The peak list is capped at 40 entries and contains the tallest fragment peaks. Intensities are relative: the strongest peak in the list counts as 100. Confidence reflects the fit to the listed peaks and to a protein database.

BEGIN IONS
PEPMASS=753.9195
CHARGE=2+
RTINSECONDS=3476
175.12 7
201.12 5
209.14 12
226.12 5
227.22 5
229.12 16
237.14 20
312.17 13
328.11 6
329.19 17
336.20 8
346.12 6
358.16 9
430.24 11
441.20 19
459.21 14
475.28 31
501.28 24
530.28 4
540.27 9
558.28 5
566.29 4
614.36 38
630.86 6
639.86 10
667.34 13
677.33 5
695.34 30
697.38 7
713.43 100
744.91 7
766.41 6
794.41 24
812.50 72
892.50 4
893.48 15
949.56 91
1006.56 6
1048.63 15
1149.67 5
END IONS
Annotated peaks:
* 713.43 = y7
* 949.56 = y9
* 812.50 = y8
* 614.36 = y6
* 475.28 = y9^2
* 695.34 = b6
* 794.41 = b7
* 501.28 = y5
* 237.14 = int VH
* 441.20 = b4-H2O
* 329.19 = y3
* 229.12 = b2
* 1048.63 = y10
* 893.48 = b8
* 459.21 = b4
* 667.34 = a6
* 312.17 = y3-NH3
* 209.14 = int VH-CO
* 430.24 = y4
* 639.86 = y12^2
* 358.16 = b3
* 540.27 = b5-H2O
* 336.20 = int VHV
* 175.12 = y1
* 744.91 = prec-H2O^2
* 697.38 = y13^2
* 328.11 = int DET-H2O
* 766.41 = a7
* 1006.56 = b9
* 630.86 = y12-H2O^2
* 346.12 = int DET
* 558.28 = b5
* 1149.67 = y11
* 201.12 = a2
* 677.33 = b6-H2O
* 530.28 = a5
Proposed sequence: LDETVHVVIATPGR 99%
Modifications: none; Chemical formula: C66H111N19O21; Theoretical neutral mass: 1505.8202 Da; Mass error: +2.8 ppm; Explained intensity: 97%; Bonds covered: 12 of 13; Protein's organism: Danio rerio; Precursor neutral mass: 1505.824 Da

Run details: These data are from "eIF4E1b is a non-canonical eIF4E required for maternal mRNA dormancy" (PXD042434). The biological material was derived from Danio rerio. The protein sample was treated with trypsin for digestion. Fragmentation | HCD.